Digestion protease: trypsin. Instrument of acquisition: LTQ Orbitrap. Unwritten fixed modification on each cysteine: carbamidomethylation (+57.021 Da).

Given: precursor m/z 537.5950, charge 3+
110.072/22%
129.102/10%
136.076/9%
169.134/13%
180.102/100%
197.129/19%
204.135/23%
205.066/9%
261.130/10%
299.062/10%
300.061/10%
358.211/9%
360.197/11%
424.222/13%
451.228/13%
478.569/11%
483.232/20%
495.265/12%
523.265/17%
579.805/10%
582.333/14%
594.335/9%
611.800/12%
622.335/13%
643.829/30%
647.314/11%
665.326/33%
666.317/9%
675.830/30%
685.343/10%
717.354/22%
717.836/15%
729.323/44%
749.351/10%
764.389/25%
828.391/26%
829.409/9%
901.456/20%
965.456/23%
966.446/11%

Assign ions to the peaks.
- y2 +GK, 204.135
- y4 +GY, 424.222
- y7 +GTM(+15.99), 729.323
- y8 +V, 828.391
- y9 +H, 965.456
- y9^2, 483.232
- y12^2 +SGI, 611.800
- y13^2 +A, 647.314
- y14^2 +G, 675.830
- y15^2 +M(+15.99), 749.351
- b2 +LM(+15.99), 261.130
- y1-18, 129.102
- y7-64, 665.326
- y9-64, 901.456
- y9-64^2, 451.228
- y12-64^2, 579.805
- y14-64^2, 643.829
- b2-64, 197.129
- imm(H), 110.072
- imm(Y), 136.076

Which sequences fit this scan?
LM(+15.99)GASGIHVGTM(+15.99)GYGK
Estimated confidence: 99%

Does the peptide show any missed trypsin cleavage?
No missed cleavages.

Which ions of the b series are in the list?
b2.